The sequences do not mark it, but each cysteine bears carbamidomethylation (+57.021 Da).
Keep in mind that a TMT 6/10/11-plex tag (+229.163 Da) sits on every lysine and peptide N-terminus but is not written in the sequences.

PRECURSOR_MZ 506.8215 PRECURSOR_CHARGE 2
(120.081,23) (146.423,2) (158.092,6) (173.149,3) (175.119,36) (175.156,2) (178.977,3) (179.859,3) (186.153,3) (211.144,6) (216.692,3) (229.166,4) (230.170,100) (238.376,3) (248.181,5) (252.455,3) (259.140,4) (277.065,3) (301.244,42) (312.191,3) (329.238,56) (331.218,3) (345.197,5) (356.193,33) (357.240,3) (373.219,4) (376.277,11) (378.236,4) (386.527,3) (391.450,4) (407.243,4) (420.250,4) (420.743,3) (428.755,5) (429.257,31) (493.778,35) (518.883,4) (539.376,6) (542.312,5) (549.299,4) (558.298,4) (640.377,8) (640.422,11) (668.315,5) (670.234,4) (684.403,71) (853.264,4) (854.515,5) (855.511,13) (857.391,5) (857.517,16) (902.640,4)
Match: VPLTPTR
Reliability: likely, 65%
Other contenders: something else, long shot, 35%
Precursor neutral mass: 1011.628 Da
Annotated peaks: 175.12 y1; 373.22 y3; 684.40 y6; 329.24 b1; 539.38 b3; 640.42 b4; 158.09 y1-NH3; 259.14 y2-NH3; 356.19 y3-NH3; 301.24 a1; 211.14 internal PL; 312.19 internal PLT; 230.17 tag ion

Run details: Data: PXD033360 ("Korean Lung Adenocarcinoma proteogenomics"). Material from Homo sapiens was analysed. Conditions of this sample: material: lung tissue; clinical group: never-smoker lung adenocarcinoma without EGFR or ALK alteration; extract: tryptic peptides, high-pH reversed-phase fraction, global proteome; fraction: 12. Digest: trypsin. Recorded with HCD fragmentation (instrument: Q Exactive).